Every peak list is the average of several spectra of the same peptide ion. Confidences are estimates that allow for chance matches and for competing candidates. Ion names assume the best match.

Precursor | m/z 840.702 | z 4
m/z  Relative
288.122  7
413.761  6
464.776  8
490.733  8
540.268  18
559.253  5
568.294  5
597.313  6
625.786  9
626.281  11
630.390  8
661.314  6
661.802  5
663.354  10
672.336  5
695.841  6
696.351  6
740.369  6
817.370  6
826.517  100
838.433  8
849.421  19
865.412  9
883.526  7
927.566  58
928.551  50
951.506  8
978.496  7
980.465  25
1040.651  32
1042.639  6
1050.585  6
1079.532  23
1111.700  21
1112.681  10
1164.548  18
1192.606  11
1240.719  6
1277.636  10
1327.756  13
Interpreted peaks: 826.517 -> y8, 927.566 -> y9, 1040.651 -> y10, 1111.700 -> y11, 1327.756 -> y13, 630.390 -> y6, 288.122 -> int SEA, 1240.719 -> y12, 413.761 -> y8 2+, 568.294 -> int PEDLL
Sequences that fit:
1. EPEDLLKALHQAAAGEM(+15.99)VLSEALTPVLAASLR - low, 60%
2. something unlisted - low, 40%

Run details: The sample was taken from Escherichia coli. Fragmentation type: HCD.